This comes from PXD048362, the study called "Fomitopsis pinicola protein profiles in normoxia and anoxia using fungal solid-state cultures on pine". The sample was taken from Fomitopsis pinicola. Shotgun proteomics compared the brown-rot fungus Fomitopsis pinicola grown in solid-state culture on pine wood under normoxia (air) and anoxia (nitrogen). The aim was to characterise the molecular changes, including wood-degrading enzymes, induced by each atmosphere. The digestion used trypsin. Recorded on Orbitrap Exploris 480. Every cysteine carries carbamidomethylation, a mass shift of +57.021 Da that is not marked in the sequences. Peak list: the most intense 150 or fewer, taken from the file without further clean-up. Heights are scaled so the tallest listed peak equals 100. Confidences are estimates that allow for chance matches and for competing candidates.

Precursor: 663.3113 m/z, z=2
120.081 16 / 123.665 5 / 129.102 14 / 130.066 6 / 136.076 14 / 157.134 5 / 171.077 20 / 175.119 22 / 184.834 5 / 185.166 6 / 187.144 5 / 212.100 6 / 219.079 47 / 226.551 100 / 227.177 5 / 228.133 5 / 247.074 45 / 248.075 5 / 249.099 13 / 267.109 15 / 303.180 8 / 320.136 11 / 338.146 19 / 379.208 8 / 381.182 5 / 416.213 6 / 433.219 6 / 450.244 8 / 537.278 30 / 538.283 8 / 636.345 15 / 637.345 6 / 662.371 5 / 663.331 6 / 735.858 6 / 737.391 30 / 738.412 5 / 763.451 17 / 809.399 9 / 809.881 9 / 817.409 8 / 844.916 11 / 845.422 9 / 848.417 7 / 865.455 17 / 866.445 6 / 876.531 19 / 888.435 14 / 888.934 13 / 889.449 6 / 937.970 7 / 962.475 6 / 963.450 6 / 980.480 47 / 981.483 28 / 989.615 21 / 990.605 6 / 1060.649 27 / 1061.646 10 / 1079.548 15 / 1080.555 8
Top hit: DMVDQTVSAFGR
ID confidence: high
Modifications: none; Calculated monoisotopic mass: 1324.6082 Da; Mass error: -0.1 ppm; Share of listed intensity explained: 44%; Cleavages seen: 9 of 11; Source protein: NAD-binding protein (FOMPIDRAFT_1117768, S8FNJ8); Measured neutral mass: 1324.608 Da
Labelled peaks: imm F 120.08, y1 175.12, a2 219.08, b2 247.07, y3 379.21, internal-QTVS 416.21, y4-NH3 433.22, y4 450.24, y5 537.28, y5 M+1 538.28, y6 636.35, y6 M+1 637.35, y7 737.39, y8-NH3 848.42, y8 865.46, y9-H2O 962.48, y9-NH3 963.45, y9 980.48, y9 M+1 981.48, y10 1079.55, y10 M+1 1080.56